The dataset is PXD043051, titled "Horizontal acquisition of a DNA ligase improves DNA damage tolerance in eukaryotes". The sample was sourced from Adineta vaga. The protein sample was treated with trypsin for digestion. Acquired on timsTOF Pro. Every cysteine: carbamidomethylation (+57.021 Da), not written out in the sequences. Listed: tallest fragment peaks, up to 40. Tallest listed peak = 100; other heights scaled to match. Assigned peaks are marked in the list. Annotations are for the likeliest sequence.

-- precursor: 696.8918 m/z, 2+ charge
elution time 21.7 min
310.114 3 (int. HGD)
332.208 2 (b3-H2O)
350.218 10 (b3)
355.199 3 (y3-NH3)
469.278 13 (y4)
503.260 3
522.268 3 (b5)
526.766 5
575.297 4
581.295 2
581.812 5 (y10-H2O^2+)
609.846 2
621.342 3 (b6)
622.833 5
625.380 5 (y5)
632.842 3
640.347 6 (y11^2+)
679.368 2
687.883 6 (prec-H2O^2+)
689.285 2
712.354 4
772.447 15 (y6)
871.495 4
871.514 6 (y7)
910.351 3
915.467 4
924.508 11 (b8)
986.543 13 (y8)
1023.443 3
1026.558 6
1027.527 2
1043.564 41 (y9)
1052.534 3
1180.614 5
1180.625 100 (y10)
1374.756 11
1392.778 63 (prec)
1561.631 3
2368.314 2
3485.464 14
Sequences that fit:
- LVHGDVFRPPQK 0.99
Modifications: none | Monoisotopic mass: 1391.7674 Da | Error: +1.2 ppm | Matched intensity: 77% | Cleavages seen: 8 of 11 | Measured neutral mass: 1391.769 Da